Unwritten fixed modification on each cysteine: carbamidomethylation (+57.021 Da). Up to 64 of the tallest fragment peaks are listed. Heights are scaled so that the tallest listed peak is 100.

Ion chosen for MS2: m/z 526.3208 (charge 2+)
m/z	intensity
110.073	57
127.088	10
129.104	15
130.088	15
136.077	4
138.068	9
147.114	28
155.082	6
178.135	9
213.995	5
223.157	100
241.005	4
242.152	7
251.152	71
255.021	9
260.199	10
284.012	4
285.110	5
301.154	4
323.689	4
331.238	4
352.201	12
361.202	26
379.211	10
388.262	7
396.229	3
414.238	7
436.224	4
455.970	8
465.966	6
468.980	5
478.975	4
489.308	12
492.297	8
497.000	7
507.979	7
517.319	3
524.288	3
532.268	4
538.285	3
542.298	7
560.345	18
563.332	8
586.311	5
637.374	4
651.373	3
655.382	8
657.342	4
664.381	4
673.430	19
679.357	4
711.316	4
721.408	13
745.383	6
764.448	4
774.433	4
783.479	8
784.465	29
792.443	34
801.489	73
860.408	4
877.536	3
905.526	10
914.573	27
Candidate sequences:
#1 HIQIATGAIK - 0.99
PTMs: none; Matched intensity: 80%; Protein match: BMP/retinoic acid-inducible neural-specific protein 2 (BRINP2, Q9C0B6); Protein positions: 214-223; Taxon: Homo sapiens
What each peak is: 223.157 = a2, 801.489 = y8, 251.152 = b2, 110.073 = imm. H, 792.443 = b8, 784.465 = y8-NH3, 147.114 = y1, 914.573 = y9, 361.202 = b7++, 673.430 = y7, 560.345 = y6, 130.088 = y1-NH3, 129.104 = y1-H2O, 721.408 = b7, 352.201 = b7-H2O++, 489.308 = y5, 379.211 = b3, 260.199 = y2, 905.526 = b9, 783.479 = y8-H2O, 492.297 = b4, 563.332 = b5, 388.262 = y4, 242.152 = int. IQ, 414.238 = int. QIAT, 301.154 = int. ATGA, 764.448 = a8, 664.381 = b6, 323.689 = b6-H2O++, 331.238 = y3, 774.433 = b8-H2O, 517.319 = parent-H2O++, 877.536 = a9

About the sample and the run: Biological source: Homo sapiens. The technique used to fragment the peptides was HCD.